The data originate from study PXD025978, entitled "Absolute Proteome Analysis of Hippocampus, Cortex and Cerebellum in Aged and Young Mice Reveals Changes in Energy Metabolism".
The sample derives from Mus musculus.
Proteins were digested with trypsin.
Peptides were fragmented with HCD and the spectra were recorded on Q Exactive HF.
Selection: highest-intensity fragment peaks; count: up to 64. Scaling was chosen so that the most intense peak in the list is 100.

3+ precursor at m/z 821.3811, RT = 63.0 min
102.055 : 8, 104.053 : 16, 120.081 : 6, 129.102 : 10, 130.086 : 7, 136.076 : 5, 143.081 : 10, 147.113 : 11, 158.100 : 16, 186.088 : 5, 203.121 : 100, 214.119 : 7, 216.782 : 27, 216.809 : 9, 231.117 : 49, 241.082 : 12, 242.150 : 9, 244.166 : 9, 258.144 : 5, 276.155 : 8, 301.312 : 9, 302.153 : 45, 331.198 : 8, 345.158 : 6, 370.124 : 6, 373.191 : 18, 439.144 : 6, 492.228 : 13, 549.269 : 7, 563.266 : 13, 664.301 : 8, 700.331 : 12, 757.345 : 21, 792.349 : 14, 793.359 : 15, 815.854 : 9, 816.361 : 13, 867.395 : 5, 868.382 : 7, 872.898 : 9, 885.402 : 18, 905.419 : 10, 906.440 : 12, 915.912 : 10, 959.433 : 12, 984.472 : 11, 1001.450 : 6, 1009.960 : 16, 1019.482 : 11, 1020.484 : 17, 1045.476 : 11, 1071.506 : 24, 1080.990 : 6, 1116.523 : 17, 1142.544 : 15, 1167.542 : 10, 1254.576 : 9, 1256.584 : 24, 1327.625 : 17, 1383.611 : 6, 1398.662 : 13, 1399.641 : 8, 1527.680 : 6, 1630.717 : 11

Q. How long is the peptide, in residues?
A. Residues: 25.

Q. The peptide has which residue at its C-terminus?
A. K (lysine).

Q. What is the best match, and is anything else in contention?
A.
1. MVAAATSSLCEAANASVQGHASEEK 99%

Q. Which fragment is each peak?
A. 102.055 = Imm-E, 104.053 = Imm-M, 129.102 = y(1)-H2O, 130.086 = y(1)-NH3, 143.081 = internal AA, 147.113 = y(1), 186.088 = internal AN, 203.121 = a(2), 214.119 = internal AAA, 231.117 = b(2), 242.150 = internal VAA, 258.144 = y(2)-H2O, 276.155 = y(2), 302.153 = b(3), 373.191 = b(4), 492.228 = y(4), 563.266 = y(5), 700.331 = y(6), 757.345 = y(7), 815.854 = y(16) 2+, 816.361 = y(16) 2+ M+1, 867.395 = y(8)-H2O, 868.382 = y(8)-NH3, 885.402 = y(8), 915.912 = y(18) 2+, 959.433 = y(19) 2+, 984.472 = y(9), 1001.450 = y(20)-NH3 2+, 1009.960 = y(20) 2+, 1020.484 = b(22)-H2O 2+, 1045.476 = y(21) 2+, 1071.506 = y(10), 1080.990 = y(22) 2+, 1116.523 = y(23) 2+, 1142.544 = y(11), 1256.584 = y(12), 1327.625 = y(13), 1398.662 = y(14), 1527.680 = y(15), 1630.717 = y(16)